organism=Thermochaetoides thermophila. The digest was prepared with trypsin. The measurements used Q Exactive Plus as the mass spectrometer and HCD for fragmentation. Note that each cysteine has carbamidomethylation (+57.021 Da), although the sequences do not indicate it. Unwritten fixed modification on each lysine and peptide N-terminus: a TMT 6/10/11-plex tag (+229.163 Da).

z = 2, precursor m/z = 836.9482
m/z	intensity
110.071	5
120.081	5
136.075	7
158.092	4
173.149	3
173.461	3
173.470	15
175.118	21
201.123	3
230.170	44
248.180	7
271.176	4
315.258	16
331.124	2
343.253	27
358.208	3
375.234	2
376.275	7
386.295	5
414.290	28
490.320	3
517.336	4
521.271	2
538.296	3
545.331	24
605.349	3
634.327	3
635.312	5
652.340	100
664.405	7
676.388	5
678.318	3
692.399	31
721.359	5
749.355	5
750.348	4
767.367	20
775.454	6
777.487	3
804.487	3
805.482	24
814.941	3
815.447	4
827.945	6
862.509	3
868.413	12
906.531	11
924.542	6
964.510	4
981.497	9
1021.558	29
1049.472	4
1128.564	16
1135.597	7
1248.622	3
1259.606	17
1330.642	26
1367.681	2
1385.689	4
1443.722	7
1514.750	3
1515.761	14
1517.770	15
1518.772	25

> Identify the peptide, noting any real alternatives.
LAMFITN(deam)NYSIR, confident

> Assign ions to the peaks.
120.081 [imm F], 136.075 [imm Y], 158.092 [y1-NH3], 175.118 [y1], 201.123 [int(SI)], 230.170 [intact tag], 271.176 [y2-NH3], 315.258 [a1], 331.124 [int(TN(deam)N)], 343.253 [b1], 358.208 [y3-NH3], 375.234 [y3], 386.295 [a2], 414.290 [b2], 517.336 [a3], 521.271 [y4-NH3], 538.296 [y4], 545.331 [b3], 634.327 [y5-H2O], 635.312 [y5-NH3], 652.340 [y5], 664.405 [a4], 692.399 [b4], 749.355 [y6-H2O], 767.367 [y6], 777.487 [a5], 805.482 [b5], 827.945 [precursor-H2O 2+], 868.413 [y7], 906.531 [b6], 981.497 [y8], 1021.558 [b7], 1128.564 [y9], 1135.597 [b8], 1259.606 [y10], 1330.642 [y11], 1367.681 [b10-H2O], 1385.689 [b10]

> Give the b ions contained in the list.
b1, b2, b3, b4, b5, b6, b7, b8 and b10.